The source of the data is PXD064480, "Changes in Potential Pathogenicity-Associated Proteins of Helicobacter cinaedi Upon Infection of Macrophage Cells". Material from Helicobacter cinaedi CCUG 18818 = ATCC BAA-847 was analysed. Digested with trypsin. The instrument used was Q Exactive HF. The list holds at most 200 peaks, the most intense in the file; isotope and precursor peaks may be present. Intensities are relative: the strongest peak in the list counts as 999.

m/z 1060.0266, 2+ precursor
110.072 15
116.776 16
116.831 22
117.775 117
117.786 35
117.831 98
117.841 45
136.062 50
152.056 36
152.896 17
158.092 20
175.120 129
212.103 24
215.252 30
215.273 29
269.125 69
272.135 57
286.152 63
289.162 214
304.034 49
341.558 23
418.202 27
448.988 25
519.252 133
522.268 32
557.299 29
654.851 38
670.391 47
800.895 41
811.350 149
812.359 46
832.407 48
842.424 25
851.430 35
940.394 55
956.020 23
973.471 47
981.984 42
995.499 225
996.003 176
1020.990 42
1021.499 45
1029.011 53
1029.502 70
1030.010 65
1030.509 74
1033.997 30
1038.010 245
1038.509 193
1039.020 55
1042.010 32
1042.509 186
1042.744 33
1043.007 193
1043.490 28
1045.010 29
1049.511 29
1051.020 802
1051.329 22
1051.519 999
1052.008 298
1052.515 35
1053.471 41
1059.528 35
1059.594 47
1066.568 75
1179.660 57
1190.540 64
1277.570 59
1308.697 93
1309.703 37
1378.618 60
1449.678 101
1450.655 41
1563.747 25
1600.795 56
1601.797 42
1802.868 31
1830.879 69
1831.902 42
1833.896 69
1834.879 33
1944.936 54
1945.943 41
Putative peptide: ERGITIATSHIEYETENR [0.99]
Modified residues: none; Molecular formula: C89H143N27O33; Calculated mass: 2118.0342 Da; Precursor mass error: +2.1 ppm; Cleavages seen: 15 of 17; Species: Helicobacter cinaedi; Order not shown by the fragments: G3-I4, Y13-E14
Peak labels:
* 1051.519 = prec-H2O^2 isotope
* 1051.020 = prec-H2O^2
* 995.499 = y17^2
* 289.162 = y2
* 996.003 = y17^2 isotope
* 811.350 = y6
* 519.252 = y4
* 175.120 = y1
* 1449.678 = y12
* 1308.697 = b12
* 1066.568 = b10
* 1833.896 = y16
* 269.125 = b2-NH3
* 1830.879 = b16
* 1190.540 = y9
* 286.152 = b2
* 1378.618 = y11
* 1277.570 = y10
* 1179.660 = b11
* 272.135 = y2-NH3
* 1600.795 = b14
* 940.394 = y7
* 1944.936 = b17
* 832.407 = y14^2
* 670.391 = b6
* 812.359 = y6 isotope
* 1601.797 = b14 isotope
* 1053.471 = y8
* 1945.943 = b17 isotope
* 800.895 = b14^2
* 654.851 = b12^2
* 1309.703 = b12 isotope
* 851.430 = b15^2
* 557.299 = b5
* 418.202 = y3
* 842.424 = b15-H2O^2
* 158.092 = y1-NH3
* 110.072 = immonium H